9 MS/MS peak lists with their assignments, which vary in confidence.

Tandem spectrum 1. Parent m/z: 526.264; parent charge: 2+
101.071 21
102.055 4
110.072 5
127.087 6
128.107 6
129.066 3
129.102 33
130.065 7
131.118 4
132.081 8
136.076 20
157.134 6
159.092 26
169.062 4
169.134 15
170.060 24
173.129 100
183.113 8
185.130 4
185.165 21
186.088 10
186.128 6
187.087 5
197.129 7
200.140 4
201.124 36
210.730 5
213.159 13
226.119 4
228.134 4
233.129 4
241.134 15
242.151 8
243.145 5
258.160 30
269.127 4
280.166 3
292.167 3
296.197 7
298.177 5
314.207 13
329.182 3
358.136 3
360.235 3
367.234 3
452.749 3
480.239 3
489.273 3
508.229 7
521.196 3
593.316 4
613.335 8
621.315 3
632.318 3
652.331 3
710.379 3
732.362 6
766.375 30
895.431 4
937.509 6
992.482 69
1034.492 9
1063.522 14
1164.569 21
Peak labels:
652.331: y5
766.375: y6
129.102: y1-H2O
258.160: a2
101.071: imm Q
136.076: imm Y
159.092: imm W
Putative peptide: WVNN(deam)QYVK
Chance of being right: 0.30
Not ruled out: WVNNQ(deam)YVK 0.15

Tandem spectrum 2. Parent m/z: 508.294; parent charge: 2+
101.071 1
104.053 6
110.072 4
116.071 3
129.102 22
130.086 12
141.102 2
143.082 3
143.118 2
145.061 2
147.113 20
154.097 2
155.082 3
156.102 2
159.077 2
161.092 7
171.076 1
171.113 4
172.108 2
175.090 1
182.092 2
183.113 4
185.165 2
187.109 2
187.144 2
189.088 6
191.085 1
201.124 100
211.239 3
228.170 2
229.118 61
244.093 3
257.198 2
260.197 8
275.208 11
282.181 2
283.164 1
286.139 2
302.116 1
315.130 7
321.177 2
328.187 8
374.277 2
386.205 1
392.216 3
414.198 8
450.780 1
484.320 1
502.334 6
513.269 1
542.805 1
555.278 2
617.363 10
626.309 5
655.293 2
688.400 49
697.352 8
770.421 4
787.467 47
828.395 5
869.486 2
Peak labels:
147.113: y1
275.208: y2
374.277: y3
502.334: y4
617.363: y5
688.400: y6
787.467: y7
450.780: y8++
229.118: b2
328.187: b3
129.102: y1-H2O
130.086: y1-NH3
257.198: y2-H2O
201.124: a2
143.118: VA-CO internal
171.113: VA internal
228.170: VK internal
244.093: DQ internal
286.139: VAD internal
315.130: ADQ internal
414.198: VADQ internal
101.071: imm Q
Putative peptide: DLVADQVKK
Chance of being right: 0.99

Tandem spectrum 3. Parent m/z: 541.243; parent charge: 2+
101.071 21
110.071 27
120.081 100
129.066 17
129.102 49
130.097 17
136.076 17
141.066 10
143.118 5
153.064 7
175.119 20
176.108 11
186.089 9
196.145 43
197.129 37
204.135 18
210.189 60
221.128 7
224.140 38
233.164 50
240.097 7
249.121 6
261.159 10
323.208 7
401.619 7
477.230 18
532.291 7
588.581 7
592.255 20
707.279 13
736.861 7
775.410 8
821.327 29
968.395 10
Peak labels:
204.135: y2
477.230: y5
592.255: y6
707.279: y7
821.327: y8
968.395: y9
261.159: b2
129.102: y1-H2O
233.164: a2
120.081: imm F
Putative peptide: IFNN(deam)DGSEGK
Chance of being right: 0.95

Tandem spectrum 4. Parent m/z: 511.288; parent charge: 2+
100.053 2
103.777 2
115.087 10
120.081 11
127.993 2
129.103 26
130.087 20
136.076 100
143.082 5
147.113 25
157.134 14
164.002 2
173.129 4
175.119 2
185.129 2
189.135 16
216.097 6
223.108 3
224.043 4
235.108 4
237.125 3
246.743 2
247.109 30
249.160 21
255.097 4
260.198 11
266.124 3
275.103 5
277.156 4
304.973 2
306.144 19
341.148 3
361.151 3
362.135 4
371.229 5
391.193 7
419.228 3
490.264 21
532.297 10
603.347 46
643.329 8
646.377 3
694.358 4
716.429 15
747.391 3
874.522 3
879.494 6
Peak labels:
175.119: y1
391.193: y3
490.264: y4
603.347: y5
716.429: y6
879.494: y7
143.082: b2
306.144: b3
419.228: b4
237.125: y4-NH3++
115.087: a2
235.108: AY internal
249.160: YI-CO internal
277.156: YI internal
136.076: imm Y
Putative peptide: AAYILVSD(me)R
Chance of being right: 0.55
Not ruled out: AAYILVSDR(me) 0.35

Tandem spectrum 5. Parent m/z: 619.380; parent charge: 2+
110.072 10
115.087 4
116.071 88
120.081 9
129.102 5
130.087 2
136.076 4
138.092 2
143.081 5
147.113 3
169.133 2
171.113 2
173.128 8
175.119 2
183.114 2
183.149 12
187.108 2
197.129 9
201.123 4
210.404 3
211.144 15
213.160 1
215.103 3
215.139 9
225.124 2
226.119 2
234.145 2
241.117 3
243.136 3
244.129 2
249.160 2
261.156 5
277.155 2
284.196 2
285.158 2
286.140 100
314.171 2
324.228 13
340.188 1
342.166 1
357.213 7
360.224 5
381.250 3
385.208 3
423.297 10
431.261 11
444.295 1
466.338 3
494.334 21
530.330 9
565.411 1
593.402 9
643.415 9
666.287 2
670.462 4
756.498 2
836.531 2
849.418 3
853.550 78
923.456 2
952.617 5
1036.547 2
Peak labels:
147.113: y1
261.156: y2
360.224: y3
431.261: y4
530.330: y5
643.415: y6
756.498: y7
853.550: y8
952.617: y9
143.081: b2
286.140: b3
385.208: b4
129.102: y1-H2O
130.087: y1-NH3
244.129: y2-NH3
836.531: y8-NH3
115.087: a2
357.213: a4
169.133: VP-CO internal
171.113: VA internal
183.149: PI-CO internal
187.108: AE(me)-CO internal
197.129: VP internal
211.144: PI internal
213.160: IV internal
215.103: AE(me) internal
215.139: E(me)V-CO internal
225.124: E(me)V-H2O internal
243.136: E(me)V internal
284.196: IVA internal
285.158: AVN internal
314.171: AE(me)V internal
324.228: PII internal
340.188: E(me)VP internal
423.297: VPII internal
494.334: PIIVA internal
593.402: PIIVAV internal
Putative peptide: AAE(me)VPIIVAVNK
Chance of being right: 0.90

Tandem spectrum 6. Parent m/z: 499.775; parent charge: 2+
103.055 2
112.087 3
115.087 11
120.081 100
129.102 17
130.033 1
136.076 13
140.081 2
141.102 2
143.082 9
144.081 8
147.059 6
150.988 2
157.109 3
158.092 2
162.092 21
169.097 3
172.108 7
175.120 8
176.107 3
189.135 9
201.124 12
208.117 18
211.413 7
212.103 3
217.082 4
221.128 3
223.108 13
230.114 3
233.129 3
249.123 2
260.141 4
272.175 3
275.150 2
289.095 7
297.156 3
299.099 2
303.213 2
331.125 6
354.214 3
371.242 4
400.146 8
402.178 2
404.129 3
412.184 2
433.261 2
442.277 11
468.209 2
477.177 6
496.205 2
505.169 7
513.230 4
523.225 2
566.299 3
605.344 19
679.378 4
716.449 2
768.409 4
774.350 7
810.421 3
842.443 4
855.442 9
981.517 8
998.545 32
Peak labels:
189.135: y1
566.299: y4
679.378: y5
842.443: y6
433.261: b3
810.421: b6
172.108: y1-NH3
998.545: p
112.087: imm R-NH3
120.081: imm F
136.076: imm Y
Putative peptide: RYIFTER(me)
Chance of being right: 0.40
Not ruled out: RYIFTE(me)R 0.20

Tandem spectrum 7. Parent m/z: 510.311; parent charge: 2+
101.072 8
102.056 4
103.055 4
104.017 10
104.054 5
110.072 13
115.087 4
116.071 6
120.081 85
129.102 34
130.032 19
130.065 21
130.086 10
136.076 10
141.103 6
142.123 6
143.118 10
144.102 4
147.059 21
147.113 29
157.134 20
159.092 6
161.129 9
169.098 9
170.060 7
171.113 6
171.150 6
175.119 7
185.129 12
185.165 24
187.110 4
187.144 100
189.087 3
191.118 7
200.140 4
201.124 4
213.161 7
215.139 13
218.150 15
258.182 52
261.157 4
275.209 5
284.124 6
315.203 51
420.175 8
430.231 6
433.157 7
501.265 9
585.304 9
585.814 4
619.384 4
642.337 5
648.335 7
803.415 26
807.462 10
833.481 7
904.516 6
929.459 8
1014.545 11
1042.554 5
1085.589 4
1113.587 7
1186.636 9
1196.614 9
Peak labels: none
Putative peptide: no reliable match

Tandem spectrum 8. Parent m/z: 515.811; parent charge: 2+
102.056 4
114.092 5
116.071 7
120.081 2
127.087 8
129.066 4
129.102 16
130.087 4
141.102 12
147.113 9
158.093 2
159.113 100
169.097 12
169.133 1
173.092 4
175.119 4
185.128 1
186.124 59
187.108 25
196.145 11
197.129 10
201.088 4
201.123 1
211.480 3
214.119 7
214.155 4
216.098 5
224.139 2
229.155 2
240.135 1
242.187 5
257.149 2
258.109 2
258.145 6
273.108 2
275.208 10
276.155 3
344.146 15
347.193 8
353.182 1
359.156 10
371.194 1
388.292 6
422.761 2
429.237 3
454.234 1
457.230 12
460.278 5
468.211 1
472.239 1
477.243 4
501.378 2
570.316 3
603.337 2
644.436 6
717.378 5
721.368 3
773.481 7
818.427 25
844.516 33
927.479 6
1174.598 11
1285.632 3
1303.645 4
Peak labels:
147.113: y1
275.208: y2
388.292: y3
501.378: y4
644.436: y5
773.481: y6
844.516: y7
422.761: y7++
187.108: b2
258.145: b3
129.102: y1-H2O
130.087: y1-NH3
169.097: b2-H2O
240.135: b3-H2O
159.113: a2
173.092: AE-CO internal
201.088: AE internal
229.155: E(me)I-CO internal
242.187: IK internal
257.149: E(me)I internal
273.108: EE(me) internal
344.146: AEE(me) internal
457.230: AEE(me)I internal
102.056: imm E
Putative peptide: SVAEE(me)IIKK
Chance of being right: 0.90

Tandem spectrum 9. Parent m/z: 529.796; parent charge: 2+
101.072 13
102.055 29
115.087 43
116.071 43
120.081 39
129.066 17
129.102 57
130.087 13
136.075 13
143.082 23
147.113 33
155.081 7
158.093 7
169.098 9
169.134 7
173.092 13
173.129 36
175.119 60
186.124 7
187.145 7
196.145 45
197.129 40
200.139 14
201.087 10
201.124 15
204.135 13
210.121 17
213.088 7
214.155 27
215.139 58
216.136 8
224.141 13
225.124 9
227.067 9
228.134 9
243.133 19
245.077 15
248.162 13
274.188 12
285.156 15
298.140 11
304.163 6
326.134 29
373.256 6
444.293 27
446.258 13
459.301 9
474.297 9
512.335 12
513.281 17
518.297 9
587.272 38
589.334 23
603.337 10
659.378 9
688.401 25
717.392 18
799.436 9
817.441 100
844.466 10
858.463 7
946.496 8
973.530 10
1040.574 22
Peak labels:
175.119: y1
274.188: y2
373.256: y3
444.293: y4
688.401: y6
817.441: y7
158.093: y1-NH3
799.436: y7-H2O
224.141: b2-H2O
225.124: b2-NH3
101.072: a1
214.155: a2
102.055: imm E
Putative peptide: QIETE(me)AVVR
Chance of being right: 0.85

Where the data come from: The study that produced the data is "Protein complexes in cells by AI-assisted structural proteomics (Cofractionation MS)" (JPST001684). In terms of species, the sample is from Bacillus subtilis subsp. subtilis str. 168. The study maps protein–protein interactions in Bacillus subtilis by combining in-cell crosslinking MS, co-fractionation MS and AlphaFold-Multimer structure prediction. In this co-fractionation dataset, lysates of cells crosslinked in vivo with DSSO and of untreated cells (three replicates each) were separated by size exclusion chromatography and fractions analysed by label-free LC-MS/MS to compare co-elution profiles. Digestion enzyme: trypsin. Measured on Q Exactive.